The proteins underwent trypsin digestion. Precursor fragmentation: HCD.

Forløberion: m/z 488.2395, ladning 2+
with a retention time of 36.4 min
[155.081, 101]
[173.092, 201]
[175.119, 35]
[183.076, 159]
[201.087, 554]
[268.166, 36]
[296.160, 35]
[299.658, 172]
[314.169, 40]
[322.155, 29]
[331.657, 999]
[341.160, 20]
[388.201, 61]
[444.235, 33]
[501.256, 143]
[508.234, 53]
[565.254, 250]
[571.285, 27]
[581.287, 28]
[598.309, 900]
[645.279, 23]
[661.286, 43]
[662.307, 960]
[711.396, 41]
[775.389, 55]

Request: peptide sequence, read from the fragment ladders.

Precursor m/z 488.2395, charge 2+, neutral mass 974.464 Da.

y ions: C-terminus first, starting mass water plus a proton (19.018):
y1 175.119: +156.101 = R
y2 322.155: +147.036 = M(+15.99)
y3 508.234: +186.079 = W
y4 565.254: +57.020 = G
y5 662.307: +97.053 = P
y6 775.389: +113.082 = L/I
Interval from the last y ion to the full peptide (MH+): 200.08 = a gap, perhaps A + E

b series, reading in from the N-terminus, initial value a proton (1.007):
b2 201.087: +200.080 = a gap, perhaps A + E
b3 314.169: +113.082 = L/I

That gives <200.080>LPGWM[Oxidation]R; these steps do not settle the rest. Any L could be I.

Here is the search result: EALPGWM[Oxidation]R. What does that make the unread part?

EA accounts for the 200.080 gap (calc. 200.080).
Whole peptide: calculated 974.464 Da, measured 974.464.

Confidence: confident
Fragment ions:
175.119: y(1)
322.155: y(2)
508.234: y(3)
565.254: y(4)
662.307: y(5)
331.657: y(5)++
775.389: y(6)
388.201: y(6)++
201.087: b(2)
314.169: b(3)
444.235: y(3)-CH4SO
501.256: y(4)-CH4SO
598.309: y(5)-CH4SO
645.279: y(5)-NH3
299.658: y(5)-CH4SO++
711.396: y(6)-CH4SO
183.076: b(2)-H2O
296.160: b(3)-H2O
173.092: a(2)
155.081: int PG
268.166: int LPG
341.160: int PGW